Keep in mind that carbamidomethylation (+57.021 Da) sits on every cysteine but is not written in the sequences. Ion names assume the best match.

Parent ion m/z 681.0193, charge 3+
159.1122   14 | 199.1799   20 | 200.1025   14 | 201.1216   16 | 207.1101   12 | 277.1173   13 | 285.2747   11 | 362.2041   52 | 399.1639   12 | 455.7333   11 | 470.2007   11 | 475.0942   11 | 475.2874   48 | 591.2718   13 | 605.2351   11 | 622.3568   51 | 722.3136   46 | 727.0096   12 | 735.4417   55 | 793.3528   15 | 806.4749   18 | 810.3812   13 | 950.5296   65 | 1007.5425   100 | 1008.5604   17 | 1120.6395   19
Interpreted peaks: 159.1122 (a2), 200.1025 (internal AQ), 201.1216 (internal LS), 277.1173 (internal FE), 362.2041 (y3), 475.2874 (y4), 591.2718 (b6), 622.3568 (y5), 722.3136 (b7), 735.4417 (y6), 793.3528 (b8), 806.4749 (y7), 950.5296 (y9), 1007.5425 (y10), 1120.6395 (y11)
Putative peptide: VSFEAGMAQLGGSALFLSQK - 99%
Modified residues: none; Chemical formula: C91H145N23O28S; Calculated mass: 2040.0350 Da; Error: +0.5 ppm; Bond coverage: 11 of 19; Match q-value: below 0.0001; Protein match: Ornithine carbamoyltransferase (argF, P18186); Protein positions: 62-81; Protein's organism: Bacillus subtilis; Measured neutral mass: 2040.036 Da

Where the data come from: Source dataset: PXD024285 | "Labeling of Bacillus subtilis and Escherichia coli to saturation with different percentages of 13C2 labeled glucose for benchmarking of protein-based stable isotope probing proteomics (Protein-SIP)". The study's record names Escherichia coli and Bacillus subtilis subsp. subtilis 6051-HGW. Sample details: strain: ATCC 6051; material: cells; medium: Bacillus minimal medium with glucose; treatment: glucose-2-13C labeling; dose: 0% 13C2 glucose (natural abundance). Digestion protease: trypsin. MS instrument: Q Exactive Plus | fragmentation: HCD.